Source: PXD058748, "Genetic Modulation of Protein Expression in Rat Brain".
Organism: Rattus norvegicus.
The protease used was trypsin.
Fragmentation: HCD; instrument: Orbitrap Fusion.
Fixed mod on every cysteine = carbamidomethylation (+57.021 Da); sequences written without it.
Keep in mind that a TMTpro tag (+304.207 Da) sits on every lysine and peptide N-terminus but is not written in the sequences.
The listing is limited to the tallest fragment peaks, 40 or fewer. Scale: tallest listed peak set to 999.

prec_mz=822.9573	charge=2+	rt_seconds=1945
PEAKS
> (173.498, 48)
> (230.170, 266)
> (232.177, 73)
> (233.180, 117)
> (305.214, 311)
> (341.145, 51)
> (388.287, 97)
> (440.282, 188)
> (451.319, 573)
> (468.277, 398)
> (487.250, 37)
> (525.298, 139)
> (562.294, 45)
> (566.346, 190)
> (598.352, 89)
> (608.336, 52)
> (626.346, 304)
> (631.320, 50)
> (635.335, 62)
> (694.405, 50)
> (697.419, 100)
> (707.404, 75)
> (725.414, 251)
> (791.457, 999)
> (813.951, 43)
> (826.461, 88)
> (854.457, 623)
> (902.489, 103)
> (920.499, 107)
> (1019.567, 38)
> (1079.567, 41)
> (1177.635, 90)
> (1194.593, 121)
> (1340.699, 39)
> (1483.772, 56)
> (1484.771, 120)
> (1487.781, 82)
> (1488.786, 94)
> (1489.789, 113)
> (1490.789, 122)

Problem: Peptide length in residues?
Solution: Residue count: 9.

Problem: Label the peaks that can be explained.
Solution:
305.214 cleaved tag
341.145 PQD internal
440.282 a1
451.319 y1
468.277 b1
525.298 b2
566.346 y2
598.352 a3
608.336 b3-H2O
626.346 b3
694.405 y3
697.419 a4
707.404 b4-H2O
725.414 b4
791.457 y4
813.951 p-H2O^2
826.461 a5
854.457 b5
902.489 y5-H2O
920.499 y5
1019.567 y6
1079.567 b7
1177.635 y8
1194.593 b8

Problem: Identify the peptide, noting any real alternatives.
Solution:
- YGTVEPQDK (firm, 99%)

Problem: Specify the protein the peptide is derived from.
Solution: Vacuolar protein sorting-associated protein 18 homolog (Vps18, F7F0E9), residues 844 to 852.